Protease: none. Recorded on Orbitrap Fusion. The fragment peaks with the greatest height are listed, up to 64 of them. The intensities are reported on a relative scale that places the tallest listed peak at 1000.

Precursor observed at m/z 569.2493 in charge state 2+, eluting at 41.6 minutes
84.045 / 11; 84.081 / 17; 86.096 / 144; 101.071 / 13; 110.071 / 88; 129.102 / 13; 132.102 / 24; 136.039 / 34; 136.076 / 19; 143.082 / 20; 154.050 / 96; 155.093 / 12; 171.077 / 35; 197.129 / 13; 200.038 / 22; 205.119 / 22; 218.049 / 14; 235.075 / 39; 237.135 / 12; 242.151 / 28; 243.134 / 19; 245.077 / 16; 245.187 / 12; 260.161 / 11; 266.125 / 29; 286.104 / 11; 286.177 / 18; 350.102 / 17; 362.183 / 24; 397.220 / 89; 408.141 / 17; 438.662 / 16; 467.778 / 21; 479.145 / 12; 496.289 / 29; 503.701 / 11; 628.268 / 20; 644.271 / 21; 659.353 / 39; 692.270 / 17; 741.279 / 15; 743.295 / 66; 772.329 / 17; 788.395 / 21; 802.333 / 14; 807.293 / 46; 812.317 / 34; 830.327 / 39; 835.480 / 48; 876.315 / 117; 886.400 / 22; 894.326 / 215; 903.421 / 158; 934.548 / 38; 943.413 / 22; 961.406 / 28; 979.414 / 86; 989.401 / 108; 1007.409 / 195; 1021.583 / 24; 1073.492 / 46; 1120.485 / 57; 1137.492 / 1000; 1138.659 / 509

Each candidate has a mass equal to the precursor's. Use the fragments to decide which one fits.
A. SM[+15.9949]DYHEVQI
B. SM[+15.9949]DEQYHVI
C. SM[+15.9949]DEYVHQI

C fits best. How many b and y ions does each candidate match? 7 for A, 8 for B and 12 for C.

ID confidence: 0.99
Explained peaks: E-H2O immonium = 84.045, L/I immonium = 86.096, Q immonium = 101.071, H immonium = 110.071, y1 = 132.102, Y immonium = 136.076, b2-CH4SO = 171.077, b2 = 235.075, y2-H2O = 242.151, y2-NH3 = 243.134, y2 = 260.161, b3-CH4SO = 286.104, b3 = 350.102, y3 = 397.220, b4 = 479.145, y4 = 496.289, b8²⁺ = 503.701, y5 = 659.353, b6 = 741.279, y6 = 788.395, y7-NH3 = 886.400, y7 = 903.421, parent = 1137.492